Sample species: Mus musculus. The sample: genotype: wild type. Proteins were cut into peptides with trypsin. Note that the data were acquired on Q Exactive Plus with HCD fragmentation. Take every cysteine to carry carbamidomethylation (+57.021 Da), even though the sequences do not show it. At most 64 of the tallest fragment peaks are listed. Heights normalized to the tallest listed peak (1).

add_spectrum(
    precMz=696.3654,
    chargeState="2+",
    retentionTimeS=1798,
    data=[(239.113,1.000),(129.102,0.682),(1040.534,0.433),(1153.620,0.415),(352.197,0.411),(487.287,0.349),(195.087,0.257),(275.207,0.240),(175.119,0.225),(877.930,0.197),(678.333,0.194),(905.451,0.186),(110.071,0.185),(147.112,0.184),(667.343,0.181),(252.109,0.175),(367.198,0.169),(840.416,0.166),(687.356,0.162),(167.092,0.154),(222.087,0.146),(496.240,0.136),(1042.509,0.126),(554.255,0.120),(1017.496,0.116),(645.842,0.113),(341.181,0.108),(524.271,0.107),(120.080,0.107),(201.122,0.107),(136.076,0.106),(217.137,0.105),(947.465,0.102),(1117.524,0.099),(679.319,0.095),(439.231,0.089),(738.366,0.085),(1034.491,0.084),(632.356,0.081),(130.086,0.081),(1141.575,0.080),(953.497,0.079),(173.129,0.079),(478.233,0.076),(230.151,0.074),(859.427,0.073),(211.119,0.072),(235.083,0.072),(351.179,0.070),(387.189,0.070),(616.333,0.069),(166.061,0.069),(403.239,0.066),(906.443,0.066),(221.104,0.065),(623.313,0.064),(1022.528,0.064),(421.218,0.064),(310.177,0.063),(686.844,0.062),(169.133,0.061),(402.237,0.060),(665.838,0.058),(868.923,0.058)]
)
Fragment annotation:
ion	m/z
y1 +K	147.112
y2 +K	275.207
y4 +PD	487.287
y5 +E	616.333
y7 +SH	840.416
y8 +L	953.497
y9 +S	1040.534
y10 +L	1153.620
y11(2+) +H	645.842
b2 +TH	239.113
b3 +L	352.197
b4 +S	439.231
b8	905.451
b10 +PD	1117.524
b11(2+) +K	623.313
y1-18	129.102
y1-17	130.086
y9-18	1022.528
b2-18	221.104
b4-18	421.218
a2	211.119
precursor-18(2+)	687.356
LS-28 internal	173.129
LS internal	201.122
PDK internal	341.181
Imm-H	110.071
Interpretation: THLSLSHEPDKK
Certainty: 99%
Other contenders: -
Modified residues: none; Theoretical neutral mass: 1390.7205 Da; Error: -3.0 ppm; Matched intensity: 57%; Backbone bonds with an ion: 9 of 11; Species: Mus musculus; Residues whose order the peaks leave open: S6-H7, P9-D10